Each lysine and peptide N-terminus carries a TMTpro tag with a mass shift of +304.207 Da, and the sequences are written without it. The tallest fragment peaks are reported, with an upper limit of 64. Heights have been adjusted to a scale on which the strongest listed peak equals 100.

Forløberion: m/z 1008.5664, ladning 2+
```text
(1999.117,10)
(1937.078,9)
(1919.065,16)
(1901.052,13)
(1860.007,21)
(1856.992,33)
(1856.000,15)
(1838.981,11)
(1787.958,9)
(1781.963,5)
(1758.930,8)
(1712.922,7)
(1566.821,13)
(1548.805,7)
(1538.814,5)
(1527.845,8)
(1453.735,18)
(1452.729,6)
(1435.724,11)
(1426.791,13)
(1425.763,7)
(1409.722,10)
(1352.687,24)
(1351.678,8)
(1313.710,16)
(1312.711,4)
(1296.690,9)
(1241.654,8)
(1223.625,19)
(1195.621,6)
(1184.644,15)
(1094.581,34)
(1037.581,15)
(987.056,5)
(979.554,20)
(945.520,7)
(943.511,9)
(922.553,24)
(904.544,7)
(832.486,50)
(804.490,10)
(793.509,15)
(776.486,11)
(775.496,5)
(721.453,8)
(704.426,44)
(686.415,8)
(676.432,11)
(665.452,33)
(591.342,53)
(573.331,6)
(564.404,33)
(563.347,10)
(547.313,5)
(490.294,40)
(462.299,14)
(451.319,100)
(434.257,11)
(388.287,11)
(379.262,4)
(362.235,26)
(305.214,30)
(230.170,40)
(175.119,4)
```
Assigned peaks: 451.319 y1 | 591.342 b3 | 832.486 b5 | 704.426 b4 | 490.294 b2 | 1094.581 b7 | 564.404 y2 | 665.452 y3 | 305.214 whole tag | 362.235 b1 | 922.553 y5 | 979.554 b6 | 1223.625 b8 | 793.509 y4 | 1184.644 y7 | 1037.581 y6 | 462.299 a2 | 676.432 a4 | 776.486 y4-NH3 | 804.490 a5 | 563.347 a3 | 686.415 b4-H2O | 1351.678 b9 | 904.544 y5-H2O | 1452.729 b10 | 1195.621 a8 | 573.331 b3-H2O | 775.496 y4-H2O | 1312.711 y8
Match: GQTLQFDEQTLK
Confidence: 99%
Not ruled out: none
Chemical formula: C77[13C]14H148N18[15N]4O28; Theoretical neutral mass: 2015.1185 Da; Error: -0.1 ppm; Bond coverage: 11 of 11; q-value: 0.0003; From protein: Bone morphogenetic protein 3 (Bmp3, Q8BHE5); Order not fixed by the main ion series: none

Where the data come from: The material is from Mus musculus. Sample conditions: strain: C57BL/6J; genotype: wild type; mixed in run: ages 6, 15, 24 and 30 months. The digest was prepared with trypsin. What were the spectra measured on? Orbitrap Fusion Lumos.